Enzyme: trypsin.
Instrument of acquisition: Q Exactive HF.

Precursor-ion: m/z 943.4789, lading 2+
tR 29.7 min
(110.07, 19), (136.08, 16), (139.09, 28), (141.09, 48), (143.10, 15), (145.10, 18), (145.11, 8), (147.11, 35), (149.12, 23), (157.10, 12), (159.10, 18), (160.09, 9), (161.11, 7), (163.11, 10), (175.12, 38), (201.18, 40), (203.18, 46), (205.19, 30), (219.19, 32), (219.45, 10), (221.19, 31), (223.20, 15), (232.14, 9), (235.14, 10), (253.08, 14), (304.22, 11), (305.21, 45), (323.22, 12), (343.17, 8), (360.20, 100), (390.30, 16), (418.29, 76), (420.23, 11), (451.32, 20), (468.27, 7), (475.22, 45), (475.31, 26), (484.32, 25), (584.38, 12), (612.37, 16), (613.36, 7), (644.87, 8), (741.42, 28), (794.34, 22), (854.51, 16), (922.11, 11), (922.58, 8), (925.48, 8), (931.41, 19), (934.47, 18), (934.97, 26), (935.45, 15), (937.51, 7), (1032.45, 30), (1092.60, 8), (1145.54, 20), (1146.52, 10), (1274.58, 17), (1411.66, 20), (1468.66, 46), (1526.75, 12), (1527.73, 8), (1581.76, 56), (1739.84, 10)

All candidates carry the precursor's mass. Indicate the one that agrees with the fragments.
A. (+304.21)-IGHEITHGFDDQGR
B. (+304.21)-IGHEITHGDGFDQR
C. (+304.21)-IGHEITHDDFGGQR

Candidate A.

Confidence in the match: confident
Assignments:
y1: 175.12
y2: 232.14
y3: 360.20
y4: 475.22
y7: 794.34
y8: 931.41
y9: 1032.45
y10: 1145.54
y11: 1274.58
y13: 1468.66
b1: 418.29
b2: 475.31
b3: 612.37
b4: 741.42
b5: 854.51
b7: 1092.60
b11: 1526.75
y3-NH3: 343.17
a1: 390.30
a3: 584.38
parent-H2O++: 934.47
parent-NH3++: 934.97
immonium H: 110.07